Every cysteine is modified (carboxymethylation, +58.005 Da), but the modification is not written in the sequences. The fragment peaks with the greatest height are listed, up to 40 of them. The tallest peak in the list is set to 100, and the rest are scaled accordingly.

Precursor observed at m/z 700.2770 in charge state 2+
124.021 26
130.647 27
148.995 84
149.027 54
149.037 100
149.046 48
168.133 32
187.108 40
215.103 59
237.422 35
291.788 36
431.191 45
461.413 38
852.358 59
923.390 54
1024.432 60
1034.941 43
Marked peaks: {"852.36": "y7", "923.39": "y8", "1024.43": "y9", "215.10": "b2", "187.11": "a2", "431.19": "int NTNT"}
Assignment: VDCTANTNTCNK (90%)
Modifications: only the fixed ones
Elemental formula: C52H86N16O25S2
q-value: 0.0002
Source protein: Protein disulfide-isomerase A3 (PDIA3, P30101)
Location: 83-94
Neutral mass: 1398.539 Da
Order not shown by the fragments: V1-D2, N6-K12

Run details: Taxonomy: Homo sapiens. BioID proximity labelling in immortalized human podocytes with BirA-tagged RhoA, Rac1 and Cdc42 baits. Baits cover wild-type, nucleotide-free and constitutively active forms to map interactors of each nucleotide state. Sample conditions: material: immortalized podocytes, streptavidin pulldown; treatment: BioID bait Rac1; genotype: wild type. Enzyme used for proteolysis: trypsin. The mass spectrometer used for acquisition was Orbitrap Fusion.